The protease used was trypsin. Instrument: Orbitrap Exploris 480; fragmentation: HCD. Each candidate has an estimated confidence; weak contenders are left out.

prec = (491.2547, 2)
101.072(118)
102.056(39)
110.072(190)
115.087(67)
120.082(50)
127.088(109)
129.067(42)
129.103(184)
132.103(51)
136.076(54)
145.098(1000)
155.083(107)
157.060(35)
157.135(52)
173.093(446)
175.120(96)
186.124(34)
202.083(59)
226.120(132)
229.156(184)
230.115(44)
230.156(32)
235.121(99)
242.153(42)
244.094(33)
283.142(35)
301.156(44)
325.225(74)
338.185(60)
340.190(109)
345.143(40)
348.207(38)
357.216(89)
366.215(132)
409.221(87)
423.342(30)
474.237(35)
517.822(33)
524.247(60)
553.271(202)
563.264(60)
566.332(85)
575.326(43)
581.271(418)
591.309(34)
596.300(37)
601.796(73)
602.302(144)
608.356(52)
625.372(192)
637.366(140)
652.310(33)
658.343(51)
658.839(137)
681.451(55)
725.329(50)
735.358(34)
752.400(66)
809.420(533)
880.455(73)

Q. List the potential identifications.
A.
- TAGDASLHPL (prob. 99%)

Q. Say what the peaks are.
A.
- 132.103: y_1
- 229.156: y_2
- 366.215: y_3
- 566.332: y_5
- 637.366: y_6
- 752.400: y_7
- 809.420: y_8
- 880.455: y_9
- 173.093: b_2
- 230.115: b_3
- 345.143: b_4
- 348.207: y_3-H2O
- 155.083: b_2-H2O
- 145.098: a_2
- 101.072: int. AG-CO
- 129.067: int. AG
- 235.121: int. HP
- 244.094: int. AGD
- 338.185: int. SLH
- 409.221: int. ASLH
- 110.072: imm. H